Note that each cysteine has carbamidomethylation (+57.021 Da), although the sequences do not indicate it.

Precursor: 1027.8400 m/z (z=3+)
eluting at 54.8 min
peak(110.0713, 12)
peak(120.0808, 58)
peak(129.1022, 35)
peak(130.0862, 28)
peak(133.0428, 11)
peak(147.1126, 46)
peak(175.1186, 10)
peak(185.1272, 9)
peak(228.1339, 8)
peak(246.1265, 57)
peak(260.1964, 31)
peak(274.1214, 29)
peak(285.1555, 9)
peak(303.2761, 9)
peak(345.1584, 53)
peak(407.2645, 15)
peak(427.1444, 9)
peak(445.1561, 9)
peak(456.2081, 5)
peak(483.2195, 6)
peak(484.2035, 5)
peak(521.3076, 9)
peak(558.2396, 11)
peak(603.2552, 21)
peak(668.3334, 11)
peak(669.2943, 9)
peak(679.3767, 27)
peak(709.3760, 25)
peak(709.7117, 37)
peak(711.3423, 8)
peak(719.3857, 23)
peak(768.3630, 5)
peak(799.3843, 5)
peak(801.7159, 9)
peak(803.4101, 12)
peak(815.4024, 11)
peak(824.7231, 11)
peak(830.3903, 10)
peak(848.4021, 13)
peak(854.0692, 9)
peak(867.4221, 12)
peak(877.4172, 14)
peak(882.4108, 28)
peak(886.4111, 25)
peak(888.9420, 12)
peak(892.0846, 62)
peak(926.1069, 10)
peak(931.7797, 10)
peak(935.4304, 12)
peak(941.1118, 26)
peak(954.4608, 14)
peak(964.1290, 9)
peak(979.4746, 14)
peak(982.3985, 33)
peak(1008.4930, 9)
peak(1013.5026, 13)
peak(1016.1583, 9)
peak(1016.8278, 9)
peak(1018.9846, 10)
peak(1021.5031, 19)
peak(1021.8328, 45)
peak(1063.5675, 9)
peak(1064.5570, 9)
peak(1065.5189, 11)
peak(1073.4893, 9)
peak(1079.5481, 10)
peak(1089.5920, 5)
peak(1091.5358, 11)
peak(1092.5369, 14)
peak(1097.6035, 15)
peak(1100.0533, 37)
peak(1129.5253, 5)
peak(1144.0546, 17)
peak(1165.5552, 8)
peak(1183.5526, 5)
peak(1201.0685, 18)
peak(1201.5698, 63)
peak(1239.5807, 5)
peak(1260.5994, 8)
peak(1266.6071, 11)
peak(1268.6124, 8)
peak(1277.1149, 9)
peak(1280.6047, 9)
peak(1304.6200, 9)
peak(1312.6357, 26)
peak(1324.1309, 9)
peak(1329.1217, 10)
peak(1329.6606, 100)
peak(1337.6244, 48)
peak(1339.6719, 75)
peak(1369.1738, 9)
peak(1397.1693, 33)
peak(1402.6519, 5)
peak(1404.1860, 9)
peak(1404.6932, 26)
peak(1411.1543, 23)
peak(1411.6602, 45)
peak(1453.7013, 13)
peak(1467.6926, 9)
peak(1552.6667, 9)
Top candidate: CLALATHDNPLRREEMHLEDSANFIK picked at isotope +1
Reliability: probable
Elemental formula: C131H210N40O42S2
Intensity explained: 46%
Measured neutral mass: 3080.498 Da (M+1 peak)
Order taken from the database: C1-L2, L4-D8, N9-E15, H17-E19, S21-A22
Fragment matches:
- y1, 147.1126
- y2, 260.1964
- y3, 407.2645
- y4, 521.3076
- y6, 679.3767
- y11, 1304.6200
- y18++, 1100.0533
- y24++, 1404.1860
- b2, 274.1214
- b3, 345.1584
- b8, 882.4108
- b15++, 888.9420
- b16++, 954.4608
- b19++, 1144.0546
- b20++, 1201.5698
- b22++, 1280.6047
- b23++, 1337.6244
- b24++, 1411.1543
- b25++, 1467.6926
- y1-H2O, 129.1022
- y1-NH3, 130.0862
- y18-NH3++, 1091.5358
- b23-NH3++, 1329.1217
- b24-NH3++, 1402.6519
- a1, 133.0428
- a2, 246.1265
- precursor-H2O+++, 1021.5031
- precursor-NH3+++, 1021.8328
- int(LA), 185.1272
- H immonium, 110.0713
- F immonium, 120.0808
- y24++ isotope, 1404.6932
- b24++ isotope, 1411.6602

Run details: Sample species: Homo sapiens. Sample conditions: strain: HEK293; material: cells; extract: total proteome; method: SILAC labelling; fraction: 07. The digestion used trypsin. The technique used to fragment the peptides was HCD.